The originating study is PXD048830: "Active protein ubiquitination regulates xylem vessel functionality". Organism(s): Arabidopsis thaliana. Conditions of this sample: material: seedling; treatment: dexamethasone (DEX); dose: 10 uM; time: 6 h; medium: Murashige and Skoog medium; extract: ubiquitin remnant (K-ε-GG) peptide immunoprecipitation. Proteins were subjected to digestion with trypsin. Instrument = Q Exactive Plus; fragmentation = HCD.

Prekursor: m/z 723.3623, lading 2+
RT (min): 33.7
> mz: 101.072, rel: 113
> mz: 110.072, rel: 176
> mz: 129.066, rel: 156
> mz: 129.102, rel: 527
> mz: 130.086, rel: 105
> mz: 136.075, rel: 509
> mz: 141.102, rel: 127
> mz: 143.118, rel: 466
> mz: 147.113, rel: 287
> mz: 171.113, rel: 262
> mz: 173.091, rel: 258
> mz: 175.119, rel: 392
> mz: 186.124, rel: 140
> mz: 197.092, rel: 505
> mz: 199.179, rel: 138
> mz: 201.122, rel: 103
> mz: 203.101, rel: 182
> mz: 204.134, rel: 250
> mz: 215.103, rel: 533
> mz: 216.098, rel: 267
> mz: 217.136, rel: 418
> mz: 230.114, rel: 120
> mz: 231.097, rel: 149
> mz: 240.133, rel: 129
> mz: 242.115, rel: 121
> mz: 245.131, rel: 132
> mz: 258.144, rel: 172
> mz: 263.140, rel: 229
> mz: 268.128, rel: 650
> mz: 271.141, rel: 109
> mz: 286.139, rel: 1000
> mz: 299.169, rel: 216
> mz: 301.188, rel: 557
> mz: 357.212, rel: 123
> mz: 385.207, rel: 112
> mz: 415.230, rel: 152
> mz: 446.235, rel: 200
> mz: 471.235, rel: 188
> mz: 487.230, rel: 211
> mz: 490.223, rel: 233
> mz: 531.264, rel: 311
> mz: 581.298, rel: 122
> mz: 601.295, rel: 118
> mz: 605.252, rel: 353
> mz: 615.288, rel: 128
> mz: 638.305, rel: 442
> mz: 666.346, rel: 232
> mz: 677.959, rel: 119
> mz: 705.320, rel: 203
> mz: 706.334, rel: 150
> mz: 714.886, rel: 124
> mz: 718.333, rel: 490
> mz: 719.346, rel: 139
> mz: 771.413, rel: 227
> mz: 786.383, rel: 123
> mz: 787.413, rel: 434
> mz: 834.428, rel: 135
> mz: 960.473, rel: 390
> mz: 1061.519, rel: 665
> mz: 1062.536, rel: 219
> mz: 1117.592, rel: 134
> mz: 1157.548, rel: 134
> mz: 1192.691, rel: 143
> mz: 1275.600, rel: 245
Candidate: AVDVTK[+114.0429]LDGEER, confident, 99%
Monoisotopic mass: 1444.7158 Da
Precursor error: -4.0 ppm
Cleavages seen: 8 of 11
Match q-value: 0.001
Precursor neutral mass: 1444.710 Da
Order taken from the database: A1-V2, G9-E11
Peaks accounted for: [(143.118, "a2"), (171.113, "b2"), (175.119, "y1"), (258.144, "a3"), (268.128, "b3-H2O"), (286.139, "b3"), (357.212, "a4"), (385.207, "b4"), (490.223, "y4"), (531.264, "y8++"), (605.252, "y5"), (638.305, "y10++"), (718.333, "y6"), (960.473, "y7"), (1061.519, "y8")]